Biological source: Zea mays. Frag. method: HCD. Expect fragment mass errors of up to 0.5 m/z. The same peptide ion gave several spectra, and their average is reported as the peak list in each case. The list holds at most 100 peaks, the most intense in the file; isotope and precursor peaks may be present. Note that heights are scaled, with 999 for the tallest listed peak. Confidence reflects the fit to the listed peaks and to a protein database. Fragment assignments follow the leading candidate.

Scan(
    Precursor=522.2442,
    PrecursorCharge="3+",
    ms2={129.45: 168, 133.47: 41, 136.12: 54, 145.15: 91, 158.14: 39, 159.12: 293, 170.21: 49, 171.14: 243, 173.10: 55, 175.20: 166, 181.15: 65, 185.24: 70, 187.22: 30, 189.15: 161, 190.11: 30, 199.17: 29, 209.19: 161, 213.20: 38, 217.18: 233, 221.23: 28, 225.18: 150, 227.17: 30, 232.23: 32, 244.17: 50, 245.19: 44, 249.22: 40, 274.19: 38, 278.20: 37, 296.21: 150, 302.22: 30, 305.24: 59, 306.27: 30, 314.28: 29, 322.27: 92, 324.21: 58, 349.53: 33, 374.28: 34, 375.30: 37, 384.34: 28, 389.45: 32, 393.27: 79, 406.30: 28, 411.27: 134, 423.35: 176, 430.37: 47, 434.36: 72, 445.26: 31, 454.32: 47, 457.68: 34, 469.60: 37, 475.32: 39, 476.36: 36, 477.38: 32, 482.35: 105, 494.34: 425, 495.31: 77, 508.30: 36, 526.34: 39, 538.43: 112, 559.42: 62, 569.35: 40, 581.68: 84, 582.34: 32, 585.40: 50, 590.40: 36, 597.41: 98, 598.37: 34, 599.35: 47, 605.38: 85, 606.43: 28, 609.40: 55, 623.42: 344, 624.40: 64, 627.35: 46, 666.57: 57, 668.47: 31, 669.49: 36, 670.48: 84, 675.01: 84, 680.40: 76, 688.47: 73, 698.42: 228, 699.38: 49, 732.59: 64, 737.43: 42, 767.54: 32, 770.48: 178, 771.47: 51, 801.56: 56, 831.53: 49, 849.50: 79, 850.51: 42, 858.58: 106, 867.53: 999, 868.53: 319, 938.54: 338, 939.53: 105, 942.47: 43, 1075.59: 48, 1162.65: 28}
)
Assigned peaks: y1 +R at 175.20 | y2 +F at 322.27 | y3 +T at 423.35 | y4 +A at 494.34 | y5 +E at 623.42 | y6 +F at 770.48 | y7 +P at 867.53 | y7++ at 434.36 | y8 +A at 938.54 | y9 +H at 1075.59 | y9++ at 538.43 | y10 +S at 1162.65 | y10++ at 581.68 | y11++ +W at 675.01 | b2 +TD at 217.18 | b5 +WSH at 627.35 | b6 +A at 698.42 | b8 +PF at 942.47 | y1-NH3 at 158.14 | y3-NH3 at 406.30 | y5-H2O at 605.38 | b2-H2O at 199.17 | b6-H2O at 680.40 | a2 at 189.15 | a3 at 375.30 | Imm-W at 159.12 | y4 iso1 at 495.31 | y5 iso1 at 624.40 | b6 iso1 at 699.38 | y6 iso1 at 771.47 | y7 iso1 at 868.53 | y8 iso1 at 939.53
Putative peptide: TDWSHAPFEATFR
Conf.: 99%
Modifications: none; Formula: C72H97N19O21; Calculated monoisotopic mass: 1563.7106 Da; Bonds covered: 11 of 12; Residues the ladder does not order: T1-D2